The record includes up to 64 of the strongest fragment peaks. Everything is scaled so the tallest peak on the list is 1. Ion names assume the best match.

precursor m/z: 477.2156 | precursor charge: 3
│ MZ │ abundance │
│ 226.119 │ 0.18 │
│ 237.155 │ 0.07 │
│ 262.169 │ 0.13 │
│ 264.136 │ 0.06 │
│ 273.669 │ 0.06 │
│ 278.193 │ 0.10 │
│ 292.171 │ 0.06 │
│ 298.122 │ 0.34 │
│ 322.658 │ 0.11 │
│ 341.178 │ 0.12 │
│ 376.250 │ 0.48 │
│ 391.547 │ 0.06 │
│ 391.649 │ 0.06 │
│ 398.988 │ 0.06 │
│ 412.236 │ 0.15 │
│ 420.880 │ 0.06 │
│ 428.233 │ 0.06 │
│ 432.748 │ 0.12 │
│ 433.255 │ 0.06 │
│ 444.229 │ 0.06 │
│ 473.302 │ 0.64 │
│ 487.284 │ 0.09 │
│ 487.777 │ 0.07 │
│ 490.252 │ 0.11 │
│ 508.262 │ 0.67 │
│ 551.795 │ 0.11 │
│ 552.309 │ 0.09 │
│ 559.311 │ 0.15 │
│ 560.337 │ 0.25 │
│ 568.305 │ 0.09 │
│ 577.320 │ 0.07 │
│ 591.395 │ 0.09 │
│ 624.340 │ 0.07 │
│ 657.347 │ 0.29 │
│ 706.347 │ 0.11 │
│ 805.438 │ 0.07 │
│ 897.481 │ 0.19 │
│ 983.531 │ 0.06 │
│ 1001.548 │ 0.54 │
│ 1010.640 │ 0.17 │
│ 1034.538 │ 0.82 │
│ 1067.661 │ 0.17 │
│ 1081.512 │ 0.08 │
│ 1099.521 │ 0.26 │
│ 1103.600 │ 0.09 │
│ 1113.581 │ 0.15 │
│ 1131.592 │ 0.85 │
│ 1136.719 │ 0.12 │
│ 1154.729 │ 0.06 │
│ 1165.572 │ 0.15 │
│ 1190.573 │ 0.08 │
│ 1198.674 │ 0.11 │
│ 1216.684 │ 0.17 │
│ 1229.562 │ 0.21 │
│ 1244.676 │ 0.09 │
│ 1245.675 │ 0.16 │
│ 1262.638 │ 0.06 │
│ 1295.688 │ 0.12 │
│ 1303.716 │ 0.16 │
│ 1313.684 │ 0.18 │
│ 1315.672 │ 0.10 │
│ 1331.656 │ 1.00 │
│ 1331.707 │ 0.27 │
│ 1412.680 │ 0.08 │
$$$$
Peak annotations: y2 (278.193); y6 (897.481); y7 (1034.538); y8 (1165.572); y9 (1262.638); b3-H3PO4 (298.122)
Putative peptide: S[Phospho]PMHYMYR[Label:13C(6)]PR[Label:13C(6)]
Match confidence: 80%
Measured neutral mass: 1428.625 Da

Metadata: Sample organism: Homo sapiens. The proteins had been digested by trypsin. Spectra from Q Exactive HF-X. Processing: isotope clusters collapsed and converted to charge 1; other peaks left as measured.